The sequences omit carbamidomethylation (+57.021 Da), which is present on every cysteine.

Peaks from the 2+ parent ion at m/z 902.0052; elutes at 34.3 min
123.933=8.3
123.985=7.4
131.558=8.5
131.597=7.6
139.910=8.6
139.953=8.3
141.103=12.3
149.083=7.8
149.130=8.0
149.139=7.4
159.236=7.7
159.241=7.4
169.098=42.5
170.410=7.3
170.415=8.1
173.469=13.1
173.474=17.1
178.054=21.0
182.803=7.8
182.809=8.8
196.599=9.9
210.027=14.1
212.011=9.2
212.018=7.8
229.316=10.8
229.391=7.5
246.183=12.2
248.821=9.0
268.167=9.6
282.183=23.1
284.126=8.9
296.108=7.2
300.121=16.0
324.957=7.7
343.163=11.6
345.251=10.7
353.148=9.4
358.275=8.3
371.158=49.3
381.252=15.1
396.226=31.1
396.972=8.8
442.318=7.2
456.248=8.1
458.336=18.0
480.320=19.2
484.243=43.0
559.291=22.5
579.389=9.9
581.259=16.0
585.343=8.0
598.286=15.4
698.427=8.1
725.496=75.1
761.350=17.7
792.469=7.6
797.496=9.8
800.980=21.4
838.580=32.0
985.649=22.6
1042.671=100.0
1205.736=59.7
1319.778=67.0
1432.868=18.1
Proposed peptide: SDPALNYGFLPAVLVVK
ID confidence: 0.99
Alternatives: none found
Mods: none; Elemental formula: C86H135N19O23; Theoretical neutral mass: 1801.9978 Da; Intensity explained: 73%; Cleavages seen: 12 of 16; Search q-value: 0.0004; Stretches of unproven order: S1-D2, P11-V13, V16-K17
Marked peaks: internal-PA-CO = 141.10; internal-PA = 169.10; y2 = 246.18; internal-PAV = 268.17; internal-PAL = 282.18; internal-DPA = 284.13; b3 = 300.12; a4 = 343.16; y3 = 345.25; b4-H2O = 353.15; b4 = 371.16; internal-LPAV = 381.25; internal-PALN = 396.23; a5 = 456.25; y4 = 458.34; internal-PAVLV = 480.32; b5 = 484.24; internal-PALNY = 559.29; internal-PAVLVV = 579.39; b6-NH3 = 581.26; b6 = 598.29; y7 = 725.50; b7 = 761.35; y15-NH3²⁺ = 792.47; y15²⁺ = 800.98; y8 = 838.58; y9 = 985.65; y10 = 1042.67; y11 = 1205.74; y12 = 1319.78; y13 = 1432.87

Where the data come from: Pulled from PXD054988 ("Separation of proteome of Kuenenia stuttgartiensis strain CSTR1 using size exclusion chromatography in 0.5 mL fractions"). The sample originates from Candidatus Kuenenia stuttgartensis. French press lysis, SEC (Superdex 200, 100 mM ammonium bicarbonate), GAPDH internal standard, DTT/IAA, trypsin digestion, C18 desalting, nano-LC-MS/MS on Orbitrap Fusion, 60 min gradient. Experimental condition: run type: fraction series; strain: CSTR1; material: cell extract; extract: size exclusion fraction F18 (0.5 mL); fraction: F18. Peptides were produced with trypsin as the protease. Tandem mass spectra were obtained on Orbitrap Fusion by means of HCD fragmentation.